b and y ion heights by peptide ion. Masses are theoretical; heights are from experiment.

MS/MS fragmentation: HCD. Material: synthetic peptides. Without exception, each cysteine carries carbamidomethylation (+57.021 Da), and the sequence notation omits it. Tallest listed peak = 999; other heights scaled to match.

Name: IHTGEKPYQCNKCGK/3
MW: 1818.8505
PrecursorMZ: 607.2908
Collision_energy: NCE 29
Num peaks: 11
147.113 102 y1
204.134 73 y2
251.150 562 b2
364.165 132 y3
607.785 100 b10(2+)
641.805 147 y10(2+)
734.837 163 y12(2+)
785.361 999 y13(2+)
808.869 110 b13(2+)
894.392 96 y7
1154.508 179 y9

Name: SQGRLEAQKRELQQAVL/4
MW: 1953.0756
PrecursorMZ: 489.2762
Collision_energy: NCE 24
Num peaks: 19
132.102 483 y1
216.098 65 b2
231.170 57 y2
336.177 19 b6(2+)
371.696 12 b7(2+)
435.725 16 b8(2+)
466.260 9 b12(3+)
508.946 44 b13(3+)
542.305 32 b5
551.632 212 b14(3+)
575.311 999 b15(3+)
577.823 24 b10(2+)
608.334 347 b16(3+)
671.347 18 b6
698.886 14 b12(2+)
742.384 16 b7
762.916 35 b13(2+)
826.945 20 b14(2+)
862.464 205 b15(2+)

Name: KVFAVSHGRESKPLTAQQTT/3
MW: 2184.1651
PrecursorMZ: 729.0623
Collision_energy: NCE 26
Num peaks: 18
120.066 190 y1
221.113 238 y2
228.171 182 b2
349.172 135 y3
556.304 76 b10(2+)
663.867 289 b12(2+)
768.936 203 b14(2+)
769.436 155 b7
819.460 195 b15(2+)
820.921 149 y15(2+)
854.978 215 b16(2+)
859.452 141 y8
870.455 109 y16(2+)
905.974 253 y17(2+)
919.008 506 b17(2+)
979.508 999 y18(2+)
983.037 559 b18(2+)
1029.042 401 y19(2+)

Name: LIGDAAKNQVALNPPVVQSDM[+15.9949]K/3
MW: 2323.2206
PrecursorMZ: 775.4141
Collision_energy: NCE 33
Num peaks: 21
147.113 168 y1
227.175 337 b2
294.148 236 y2
456.251 124 b9(2+)
460.231 115 y8(2+)
470.261 89 b5
496.207 101 y4
508.758 707 y9(2+)
541.298 256 b6
541.304 256 b11(2+)
624.266 168 y5
783.436 108 b8
822.403 90 y7
911.495 311 b9
919.455 557 y8
1010.563 145 b10
1016.508 999 y9
1081.600 274 b11
1130.551 141 y10
1194.684 83 b12
1308.727 107 b13

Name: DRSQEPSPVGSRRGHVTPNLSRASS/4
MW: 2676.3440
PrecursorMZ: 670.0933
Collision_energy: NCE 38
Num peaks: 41
106.050 89 y1
193.082 120 y2
272.135 129 b2
308.638 48 b5(2+)
357.164 52 b6(2+)
359.167 44 b3
400.680 62 b7(2+)
416.220 315 y8(2+)
420.220 34 y4
466.743 60 y9(2+)
484.915 28 b13(3+)
487.226 181 b4
503.922 43 b14(3+)
507.252 139 y5
516.278 30 y10(2+)
542.292 35 y15(3+)
549.608 100 b15(3+)
582.631 62 b16(3+)
594.322 27 y17(3+)
613.318 37 y12(2+)
616.269 976 b5
620.336 169 y6
626.673 228 y18(3+)
686.679 266 b19(3+)
688.035 999 y20(3+)
691.368 47 y13(2+)
724.374 142 b20(3+)
731.049 84 y21(3+)
734.379 243 y7
753.384 104 b21(3+)
773.735 149 y22(3+)
800.353 305 b7
802.746 352 y23(3+)
823.909 45 b15(2+)
831.432 888 y8
841.446 72 y16(2+)
873.443 58 b16(2+)
932.480 177 y9
939.506 84 y18(2+)
1031.548 62 y10
1031.549 62 y20(2+)

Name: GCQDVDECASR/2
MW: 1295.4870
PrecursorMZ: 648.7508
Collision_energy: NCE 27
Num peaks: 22
175.119 56 y1
218.059 529 b2
262.151 147 y2
333.188 130 y3
346.118 107 b3
369.148 12 y6(2+)
418.682 14 y7(2+)
461.145 210 b4
476.195 10 y8(2+)
493.219 262 y4
540.225 222 y9(2+)
560.213 162 b5
620.240 89 y10(2+)
622.261 273 y5
675.240 27 b6
737.288 999 y6
804.283 22 b7
836.357 400 y7
951.384 713 y8
964.314 11 b8
1035.351 12 b9
1079.442 542 y9

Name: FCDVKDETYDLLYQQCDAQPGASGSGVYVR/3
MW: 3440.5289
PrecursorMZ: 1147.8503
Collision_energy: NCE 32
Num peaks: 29
175.119 84 y1
274.187 26 y2
308.106 41 b2
423.133 73 b3
437.251 72 y3
522.202 33 b4
525.272 137 y11(2+)
593.341 42 y5
637.256 111 b10(2+)
650.297 19 b5
680.373 38 y6
693.798 37 b11(2+)
737.394 89 y7
765.324 48 b6
824.426 135 y8
890.408 16 y17(2+)
894.366 49 b7
895.463 42 y9
952.485 80 y10
995.414 22 b8
1049.537 999 y11
1177.596 74 y12
1248.633 65 y13
1273.504 83 b10
1363.660 50 y14
1386.588 66 b11
1499.672 50 b12
1523.691 67 y15
1651.749 36 y16